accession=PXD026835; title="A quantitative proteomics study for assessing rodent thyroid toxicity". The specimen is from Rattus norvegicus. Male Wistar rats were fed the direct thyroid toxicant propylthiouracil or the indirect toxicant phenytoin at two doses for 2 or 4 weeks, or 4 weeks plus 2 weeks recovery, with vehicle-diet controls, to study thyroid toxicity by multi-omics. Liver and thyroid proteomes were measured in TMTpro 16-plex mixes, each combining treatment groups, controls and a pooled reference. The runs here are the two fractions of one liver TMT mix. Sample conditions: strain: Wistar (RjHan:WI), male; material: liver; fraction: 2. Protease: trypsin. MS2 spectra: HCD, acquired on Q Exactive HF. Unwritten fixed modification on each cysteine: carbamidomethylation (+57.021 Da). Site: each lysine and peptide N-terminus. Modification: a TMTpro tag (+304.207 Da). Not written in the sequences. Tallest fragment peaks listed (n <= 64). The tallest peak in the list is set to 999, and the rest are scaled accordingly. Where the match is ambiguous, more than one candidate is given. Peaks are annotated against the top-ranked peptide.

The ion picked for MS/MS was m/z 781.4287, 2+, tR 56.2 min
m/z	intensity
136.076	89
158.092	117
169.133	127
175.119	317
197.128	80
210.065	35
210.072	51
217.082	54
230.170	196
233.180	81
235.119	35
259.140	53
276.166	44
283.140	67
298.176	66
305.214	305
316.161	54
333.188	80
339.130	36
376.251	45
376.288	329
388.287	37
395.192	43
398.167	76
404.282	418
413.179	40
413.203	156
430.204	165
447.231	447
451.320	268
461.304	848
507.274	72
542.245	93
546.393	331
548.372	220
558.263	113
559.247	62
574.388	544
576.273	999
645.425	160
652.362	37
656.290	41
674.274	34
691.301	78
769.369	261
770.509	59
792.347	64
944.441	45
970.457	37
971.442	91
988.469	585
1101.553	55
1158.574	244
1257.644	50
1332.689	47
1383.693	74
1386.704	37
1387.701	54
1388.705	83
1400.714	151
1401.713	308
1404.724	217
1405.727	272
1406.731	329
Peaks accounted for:
175.119 → y1 +R
276.166 → y2 +T
333.188 → y3 +G
447.231 → y4 +N
576.273 → y5 +E
691.301 → y6 +D
792.347 → y7 +T
988.469 → y9 +PV
1101.553 → y10 +I
1158.574 → y11 +G
404.282 → b1 +V
461.304 → b2 +G
574.388 → b3 +I
770.509 → b5 +PV
158.092 → y1-NH3
259.140 → y2-NH3
316.161 → y3-NH3
430.204 → y4-NH3
558.263 → y5-H2O
559.247 → y5-NH3
674.274 → y6-NH3
970.457 → y9-H2O
971.442 → y9-NH3
376.288 → a1
546.393 → a3
169.133 → int(PV-CO)
197.128 → int(PV)
217.082 → int(TD)
298.176 → int(PVT)
413.203 → int(PVTD)
542.245 → int(PVTDE)
656.290 → int(PVTDEN)
305.214 → intact tag
Candidate sequences:
1) VGIPVTDENGTR (0.99)
PTMs: only the fixed ones; Elemental formula: C60[13C]7H113N17[15N]2O23; Intensity explained: 67%; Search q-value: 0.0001; Precursor neutral mass: 1560.843 Da